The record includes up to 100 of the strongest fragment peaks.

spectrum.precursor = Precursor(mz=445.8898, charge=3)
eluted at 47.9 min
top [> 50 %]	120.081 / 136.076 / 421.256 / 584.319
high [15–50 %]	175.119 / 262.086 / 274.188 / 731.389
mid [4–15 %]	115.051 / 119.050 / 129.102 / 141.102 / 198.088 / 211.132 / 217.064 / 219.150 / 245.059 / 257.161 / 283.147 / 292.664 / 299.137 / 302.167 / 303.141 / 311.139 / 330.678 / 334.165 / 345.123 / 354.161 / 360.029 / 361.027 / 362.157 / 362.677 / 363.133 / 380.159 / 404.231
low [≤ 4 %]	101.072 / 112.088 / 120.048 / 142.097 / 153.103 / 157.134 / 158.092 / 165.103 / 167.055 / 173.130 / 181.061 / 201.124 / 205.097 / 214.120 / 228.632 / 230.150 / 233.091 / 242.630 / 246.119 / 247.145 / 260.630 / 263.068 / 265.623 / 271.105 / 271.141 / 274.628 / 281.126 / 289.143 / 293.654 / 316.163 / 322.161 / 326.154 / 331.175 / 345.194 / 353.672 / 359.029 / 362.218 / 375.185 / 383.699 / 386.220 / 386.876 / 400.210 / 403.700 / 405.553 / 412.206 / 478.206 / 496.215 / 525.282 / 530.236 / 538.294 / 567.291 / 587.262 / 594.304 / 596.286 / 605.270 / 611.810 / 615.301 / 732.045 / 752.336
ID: M[Oxidation]NTK[GG]FYFVR (confident, 99%)
Elemental formula: C61H90N16O16S
Calculated monoisotopic mass: 1334.6441 Da
Mass error: +2.6 ppm
Backbone bonds with an ion: 7 of 8
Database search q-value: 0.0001
Neutral mass: 1334.648 Da
Fragment annotation: 175.119 y1; 274.188 y2; 421.256 y3; 211.132 y3^2+; 584.319 y4; 292.664 y4^2+; 731.389 y5; 262.086 b2; 363.133 b3; 605.270 b4; 303.141 b4^2+; 752.336 b5; 158.092 y1-NH3; 257.161 y2-NH3; 404.231 y3-NH3; 567.291 y4-NH3; 198.088 b2-CH4SO; 245.059 b2-NH3; 299.137 b3-CH4SO; 345.123 b3-H2O; 587.262 b4-H2O; 120.048 a1; 219.150 FV-CO internal; 247.145 FV internal; 283.147 FY-CO internal; 311.139 FY internal; 112.088 immonium R-NH3; 120.081 immonium F; 136.076 immonium Y

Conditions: The sample originates from Mus musculus. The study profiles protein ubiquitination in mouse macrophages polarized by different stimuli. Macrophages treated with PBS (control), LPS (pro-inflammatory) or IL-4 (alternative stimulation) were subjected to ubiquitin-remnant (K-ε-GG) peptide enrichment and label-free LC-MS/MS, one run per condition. Sample details: material: macrophages; treatment: vehicle (PBS); extract: K-ε-GG ubiquitin remnant peptide enrichment. The digest was prepared with trypsin. For these measurements the instrument was Q Exactive and fragmentation was done by HCD.